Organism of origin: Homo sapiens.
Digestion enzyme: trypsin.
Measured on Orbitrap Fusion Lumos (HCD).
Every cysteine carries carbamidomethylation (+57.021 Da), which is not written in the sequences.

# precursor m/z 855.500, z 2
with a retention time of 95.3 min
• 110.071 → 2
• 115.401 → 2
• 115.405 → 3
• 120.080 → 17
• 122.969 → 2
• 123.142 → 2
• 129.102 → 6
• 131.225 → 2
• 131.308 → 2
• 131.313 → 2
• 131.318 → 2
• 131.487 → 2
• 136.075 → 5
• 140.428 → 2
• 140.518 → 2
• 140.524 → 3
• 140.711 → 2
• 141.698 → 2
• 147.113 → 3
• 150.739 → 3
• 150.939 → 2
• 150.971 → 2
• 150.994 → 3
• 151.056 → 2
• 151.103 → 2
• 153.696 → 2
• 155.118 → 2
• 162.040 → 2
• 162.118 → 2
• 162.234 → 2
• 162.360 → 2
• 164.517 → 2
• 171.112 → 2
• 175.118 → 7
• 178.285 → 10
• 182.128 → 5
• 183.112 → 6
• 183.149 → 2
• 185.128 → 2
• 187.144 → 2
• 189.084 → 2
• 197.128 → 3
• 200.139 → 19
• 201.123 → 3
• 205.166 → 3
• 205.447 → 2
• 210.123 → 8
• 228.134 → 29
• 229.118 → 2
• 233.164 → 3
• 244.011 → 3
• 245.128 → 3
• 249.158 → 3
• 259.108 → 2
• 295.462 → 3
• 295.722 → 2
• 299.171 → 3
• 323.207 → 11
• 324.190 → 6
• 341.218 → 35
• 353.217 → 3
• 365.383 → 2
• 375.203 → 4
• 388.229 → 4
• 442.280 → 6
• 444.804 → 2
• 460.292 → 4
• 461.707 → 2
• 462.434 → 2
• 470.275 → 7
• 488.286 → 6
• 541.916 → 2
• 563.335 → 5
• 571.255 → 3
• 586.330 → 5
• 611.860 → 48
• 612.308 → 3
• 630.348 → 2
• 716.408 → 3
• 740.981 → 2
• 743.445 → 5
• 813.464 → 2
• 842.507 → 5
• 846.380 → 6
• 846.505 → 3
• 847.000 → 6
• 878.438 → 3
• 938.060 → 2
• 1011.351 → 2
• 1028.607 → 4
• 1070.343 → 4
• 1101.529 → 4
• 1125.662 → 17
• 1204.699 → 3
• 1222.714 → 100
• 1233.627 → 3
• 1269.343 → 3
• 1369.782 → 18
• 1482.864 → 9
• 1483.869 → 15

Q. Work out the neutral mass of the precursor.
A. 1708.985 Da, found by subtracting 1.00728 from the m/z and multiplying the difference by 2.

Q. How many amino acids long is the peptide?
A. 16 residues.

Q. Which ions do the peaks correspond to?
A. F immonium = 120.080 | y1 = 175.118 | a2 = 200.139 | b2-H2O = 210.123 | b2 = 228.134 | int. FP = 245.128 | b3-H2O = 323.207 | b3-NH3 = 324.190 | b3 = 341.218 | y4 = 388.229 | a4 = 460.292 | b4-H2O = 470.275 | b4 = 488.286 | y11²⁺ = 563.335 | y12²⁺ = 611.860 | y7 = 743.445 | y8 = 842.507 | y10 = 1028.607 | y11 = 1125.662 | y12-H2O = 1204.699 | y12 = 1222.714 | y13 = 1369.782 | y14 = 1482.864 | y14 M+1 = 1483.869

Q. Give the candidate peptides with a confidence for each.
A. QVLFPPSVVLLEAAAR
Estimated confidence: secure, 99%

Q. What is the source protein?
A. Protein phosphatase 1 regulatory subunit 16A (PPP1R16A, Q96I34), residues 66 to 81.

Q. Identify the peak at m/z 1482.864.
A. m/z 1482.864 is due to y14, that is, the last 14 residues (LFPPSVVLLEAAAR), charge 1+.

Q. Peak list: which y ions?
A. y1, y4, y7, y8, y10, y11, y12, y13 and y14.

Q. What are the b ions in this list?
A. b2, b3 and b4.